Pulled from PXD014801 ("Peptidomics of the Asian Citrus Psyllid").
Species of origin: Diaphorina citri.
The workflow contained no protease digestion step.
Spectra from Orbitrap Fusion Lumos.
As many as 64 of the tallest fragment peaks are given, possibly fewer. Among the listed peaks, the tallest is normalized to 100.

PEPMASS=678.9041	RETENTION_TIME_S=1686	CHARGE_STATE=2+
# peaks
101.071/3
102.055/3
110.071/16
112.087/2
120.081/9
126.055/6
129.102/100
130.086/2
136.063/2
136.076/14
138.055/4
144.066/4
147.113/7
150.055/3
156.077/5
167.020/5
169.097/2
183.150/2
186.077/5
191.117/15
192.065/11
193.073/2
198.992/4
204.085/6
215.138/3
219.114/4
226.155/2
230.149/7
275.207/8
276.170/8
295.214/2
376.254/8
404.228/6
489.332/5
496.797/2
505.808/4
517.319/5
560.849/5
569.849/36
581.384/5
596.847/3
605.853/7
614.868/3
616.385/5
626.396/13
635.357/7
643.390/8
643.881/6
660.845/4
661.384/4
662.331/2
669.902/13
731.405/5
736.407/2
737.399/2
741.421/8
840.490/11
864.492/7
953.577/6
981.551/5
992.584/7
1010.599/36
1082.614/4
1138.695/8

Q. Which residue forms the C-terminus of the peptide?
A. Residue: lysine (K).

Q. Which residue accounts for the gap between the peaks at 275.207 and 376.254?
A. The peaks are 101.047 apart, matching threonine (T) with residue mass 101.048.

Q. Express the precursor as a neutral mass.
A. Neutral mass = 2 × (m/z − 1.00728) = 1355.794 Da.

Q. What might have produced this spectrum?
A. AFKGLVDHLTKK
P(correct): 99%
Alternative assignments: none in contention

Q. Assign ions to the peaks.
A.
ion	m/z
H immonium	110.07
F immonium	120.08
y1-H2O	129.10
y1-NH3	130.09
y1	147.11
a2	191.12
int(LT)	215.14
b2	219.11
int(TK)	230.15
y2	275.21
int(FK)	276.17
y3	376.25
b4	404.23
y4	489.33
y9-H2O²⁺	496.80
y9²⁺	505.81
b5	517.32
y10-H2O²⁺	560.85
y10²⁺	569.85
b11-H2O²⁺	596.85
b11²⁺	605.85
b6	616.39
y5	626.40
y11²⁺	643.39
parent-H2O²⁺	669.90
b7	731.41
y6	741.42
y7	840.49
y8	953.58
b9	981.55
y9-H2O	992.58
y9	1010.60
b10	1082.61
y10	1138.70